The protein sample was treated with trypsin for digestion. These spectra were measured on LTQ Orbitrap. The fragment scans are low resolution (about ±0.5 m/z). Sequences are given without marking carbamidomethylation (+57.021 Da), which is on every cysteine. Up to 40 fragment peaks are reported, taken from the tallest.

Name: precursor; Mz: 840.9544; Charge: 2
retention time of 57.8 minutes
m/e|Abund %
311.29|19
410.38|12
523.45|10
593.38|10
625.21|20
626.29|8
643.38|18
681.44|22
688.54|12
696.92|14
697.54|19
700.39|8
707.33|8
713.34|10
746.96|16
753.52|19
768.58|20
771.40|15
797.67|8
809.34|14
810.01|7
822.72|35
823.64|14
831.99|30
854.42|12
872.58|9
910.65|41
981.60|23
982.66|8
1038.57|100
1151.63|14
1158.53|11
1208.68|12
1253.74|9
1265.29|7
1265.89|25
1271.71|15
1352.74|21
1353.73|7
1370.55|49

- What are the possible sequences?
  #1 GMVQGGLGATQSALVGTK(+6) | 99%

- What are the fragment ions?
  y11 (1038.57), b15 (1370.55), y9 (910.65), prec-H2O^2 (831.99), y14 (1265.89), y10 (981.60), y7 (681.44), b15-H2O (1352.74), b7-H2O (625.21), y3 (311.29), y15^2 (697.54), b9-H2O (753.52), b7 (643.38), y16^2 (746.96), b14 (1271.71), b9 (771.40), y8 (809.34), y12 (1151.63), y15-H2O^2 (688.54), y13 (1208.68), b10-H2O (854.42), y4 (410.38), b13 (1158.53), y5 (523.45), b14-H2O (1253.74), b10 (872.58), b8 (700.39)

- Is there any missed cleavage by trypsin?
  Missed cleavages: none.

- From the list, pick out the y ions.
  y3, y4, y5, y7, y8, y9, y10, y11, y12, y13, y14, y15 and y16.

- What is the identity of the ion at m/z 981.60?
  The signal at m/z 981.60 corresponds to y10, namely the last 10 residues (ATQSALVGTK), charge 1+.